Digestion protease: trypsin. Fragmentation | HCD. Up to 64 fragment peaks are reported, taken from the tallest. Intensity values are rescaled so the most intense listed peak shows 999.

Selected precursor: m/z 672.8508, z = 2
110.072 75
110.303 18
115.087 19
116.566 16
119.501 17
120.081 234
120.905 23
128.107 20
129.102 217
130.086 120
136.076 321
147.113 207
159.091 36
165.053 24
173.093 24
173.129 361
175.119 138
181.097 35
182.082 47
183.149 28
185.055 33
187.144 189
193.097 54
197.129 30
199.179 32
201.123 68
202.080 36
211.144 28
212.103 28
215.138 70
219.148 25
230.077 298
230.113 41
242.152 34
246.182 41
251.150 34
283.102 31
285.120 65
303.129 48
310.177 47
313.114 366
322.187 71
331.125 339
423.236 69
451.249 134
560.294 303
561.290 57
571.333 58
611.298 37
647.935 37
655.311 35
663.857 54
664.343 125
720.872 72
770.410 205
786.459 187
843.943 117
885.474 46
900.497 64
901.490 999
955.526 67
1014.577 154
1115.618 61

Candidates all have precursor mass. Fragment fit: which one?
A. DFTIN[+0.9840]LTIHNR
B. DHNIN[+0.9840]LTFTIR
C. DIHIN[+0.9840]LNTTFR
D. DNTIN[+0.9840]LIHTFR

The answer is D. Matched b and y fragment ions: 1 for A, 1 for B, 3 for C and 11 for D.

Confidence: firm, 99%
Matched peaks:
110.072	H immonium
120.081	F immonium
175.119	y1
187.144	internal-TI-CO
197.129	internal-TI-H2O
202.080	a2
215.138	internal-TI
230.077	b2
251.150	internal-IH
303.129	a3
313.114	b3-H2O
322.187	y2
331.125	b3
423.236	y3
451.249	y7++
560.294	y4
664.343	precursor-NH3++
786.459	y6
901.490	y7
1014.577	y8
1115.618	y9